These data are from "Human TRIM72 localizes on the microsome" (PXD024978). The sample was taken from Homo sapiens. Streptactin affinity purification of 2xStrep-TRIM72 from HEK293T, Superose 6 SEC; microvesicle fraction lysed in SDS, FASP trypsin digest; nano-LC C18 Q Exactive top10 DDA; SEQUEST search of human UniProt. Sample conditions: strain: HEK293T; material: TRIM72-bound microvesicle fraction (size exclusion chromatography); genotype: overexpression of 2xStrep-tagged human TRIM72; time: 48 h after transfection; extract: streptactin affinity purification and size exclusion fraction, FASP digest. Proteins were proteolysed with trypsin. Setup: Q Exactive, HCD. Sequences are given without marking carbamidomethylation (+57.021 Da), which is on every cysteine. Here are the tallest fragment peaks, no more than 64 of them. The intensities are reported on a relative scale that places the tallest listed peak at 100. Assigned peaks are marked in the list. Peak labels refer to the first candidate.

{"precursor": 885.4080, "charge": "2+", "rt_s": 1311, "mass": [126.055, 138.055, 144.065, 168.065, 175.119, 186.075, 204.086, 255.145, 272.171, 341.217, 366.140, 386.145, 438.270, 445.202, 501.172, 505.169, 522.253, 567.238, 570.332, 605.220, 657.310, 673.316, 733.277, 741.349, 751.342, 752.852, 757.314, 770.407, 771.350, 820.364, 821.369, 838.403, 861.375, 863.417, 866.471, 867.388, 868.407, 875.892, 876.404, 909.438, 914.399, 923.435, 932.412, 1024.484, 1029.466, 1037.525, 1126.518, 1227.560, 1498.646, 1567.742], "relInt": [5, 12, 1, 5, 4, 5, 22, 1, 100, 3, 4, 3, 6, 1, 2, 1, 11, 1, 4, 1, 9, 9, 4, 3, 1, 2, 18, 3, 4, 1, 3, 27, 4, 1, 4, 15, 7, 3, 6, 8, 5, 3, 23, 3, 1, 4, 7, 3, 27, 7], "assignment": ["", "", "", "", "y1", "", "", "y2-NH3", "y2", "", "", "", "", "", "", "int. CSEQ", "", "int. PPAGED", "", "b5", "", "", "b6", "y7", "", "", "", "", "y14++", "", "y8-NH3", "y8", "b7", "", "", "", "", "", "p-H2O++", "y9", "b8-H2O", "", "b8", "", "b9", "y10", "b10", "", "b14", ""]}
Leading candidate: VECSEQKAPPAGEDPR
Conf.: secure, 99%
Modifications: only the fixed ones
Precursor error: -2.0 ppm
Matched intensity: 57%
Bonds covered: 9 of 15
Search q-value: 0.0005
Organism: Homo sapiens